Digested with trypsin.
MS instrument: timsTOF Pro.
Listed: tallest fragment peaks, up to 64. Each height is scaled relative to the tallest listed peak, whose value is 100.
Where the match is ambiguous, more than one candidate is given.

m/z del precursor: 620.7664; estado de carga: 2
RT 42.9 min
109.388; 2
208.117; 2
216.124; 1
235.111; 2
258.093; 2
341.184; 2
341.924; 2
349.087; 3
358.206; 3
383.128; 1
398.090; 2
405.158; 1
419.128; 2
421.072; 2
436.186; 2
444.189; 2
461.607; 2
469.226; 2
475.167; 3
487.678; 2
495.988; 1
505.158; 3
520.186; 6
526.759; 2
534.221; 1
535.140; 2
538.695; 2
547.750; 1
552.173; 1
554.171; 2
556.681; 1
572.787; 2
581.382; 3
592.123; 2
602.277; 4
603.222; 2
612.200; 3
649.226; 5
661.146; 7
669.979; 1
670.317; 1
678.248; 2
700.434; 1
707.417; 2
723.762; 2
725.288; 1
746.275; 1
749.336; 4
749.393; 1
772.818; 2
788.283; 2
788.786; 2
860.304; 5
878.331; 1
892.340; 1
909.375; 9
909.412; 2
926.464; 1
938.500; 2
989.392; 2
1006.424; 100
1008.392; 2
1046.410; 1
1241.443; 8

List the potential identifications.
SFPC[Carbamidomethyl]FDEPNK
Match probability: 0.99
Lower-ranked matches: -

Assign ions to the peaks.
235.11 b(2) | 341.18 y(3)-NH3 | 358.21 y(3) | 405.16 int FPC[Carbamidomethyl] | 520.19 int PC[Carbamidomethyl]FD | 552.17 int C[Carbamidomethyl]FDE | 602.28 y(5) | 649.23 int PC[Carbamidomethyl]FDE | 746.28 int PC[Carbamidomethyl]FDEP | 749.34 y(6) | 892.34 y(7)-NH3 | 909.38 y(7) | 989.39 y(8)-NH3 | 1006.42 y(8)

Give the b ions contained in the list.
b2.

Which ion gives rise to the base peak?
Ion: y(8). m/z: 1006.424. Corresponds to the last 8 residues (PCFDEPNK), charge 1+.

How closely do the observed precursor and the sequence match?
Expected m/z 620.7688; deviation -3.8 ppm.

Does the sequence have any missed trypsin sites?
No missed cleavages.